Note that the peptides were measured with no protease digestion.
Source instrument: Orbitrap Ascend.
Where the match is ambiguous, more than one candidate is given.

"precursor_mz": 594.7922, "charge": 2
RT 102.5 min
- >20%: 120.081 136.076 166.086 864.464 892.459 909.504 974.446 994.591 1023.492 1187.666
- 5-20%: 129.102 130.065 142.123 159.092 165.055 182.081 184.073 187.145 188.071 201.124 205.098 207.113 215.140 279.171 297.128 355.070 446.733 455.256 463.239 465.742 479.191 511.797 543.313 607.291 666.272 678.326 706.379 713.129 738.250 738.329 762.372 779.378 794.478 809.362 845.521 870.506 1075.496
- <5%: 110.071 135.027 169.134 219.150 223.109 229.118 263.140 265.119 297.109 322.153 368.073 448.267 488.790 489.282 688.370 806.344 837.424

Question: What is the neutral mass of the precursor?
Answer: 1187.570 Da, from (m/z − 1.00728) × 2.

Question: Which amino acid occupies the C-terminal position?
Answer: The residue is phenylalanine (F).

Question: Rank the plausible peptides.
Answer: ITAKEYWMF
Confidence: confident

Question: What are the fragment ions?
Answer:
ion	m/z
imm(F)	120.081
imm(Y)	136.076
imm(W)	159.092
y1	166.086
a2	187.145
b2	215.140
y2	297.128
b7++	446.733
int. EYW	479.191
b5	543.313
int. KEYW	607.291
b6-H2O	688.370
b6	706.379
a7	864.464
b7	892.459
y7	974.446
b8	1023.492
y8	1075.496